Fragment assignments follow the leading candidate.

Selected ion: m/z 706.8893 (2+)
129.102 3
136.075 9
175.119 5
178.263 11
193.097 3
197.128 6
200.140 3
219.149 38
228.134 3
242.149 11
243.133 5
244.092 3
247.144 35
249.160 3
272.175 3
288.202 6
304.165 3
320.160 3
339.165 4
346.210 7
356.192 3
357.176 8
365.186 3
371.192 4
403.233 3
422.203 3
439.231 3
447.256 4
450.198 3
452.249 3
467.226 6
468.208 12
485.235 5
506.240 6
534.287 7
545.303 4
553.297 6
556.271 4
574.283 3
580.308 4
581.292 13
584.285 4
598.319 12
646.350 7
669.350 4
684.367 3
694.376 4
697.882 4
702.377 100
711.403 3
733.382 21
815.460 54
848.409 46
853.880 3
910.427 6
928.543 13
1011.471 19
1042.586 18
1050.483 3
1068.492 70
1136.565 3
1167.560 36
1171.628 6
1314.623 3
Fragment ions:
- 175.12: y1 +R
- 288.20: y2 +L
- 1042.59: y10
- 1171.63: y11 +E
- 242.15: b2 +LQ
- 371.19: b3 +E
- 697.88: p-H2O 2+
Assignment: LQEGVPDTIATLR
Estimated confidence: 45%
Next best: PATSPLISTTTPAR - 15%
Precursor neutral mass: 1411.764 Da

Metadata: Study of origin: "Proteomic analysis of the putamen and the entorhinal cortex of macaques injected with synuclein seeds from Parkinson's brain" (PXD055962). The protease used was trypsin. Note that the data were acquired on Orbitrap Fusion Lumos with HCD fragmentation.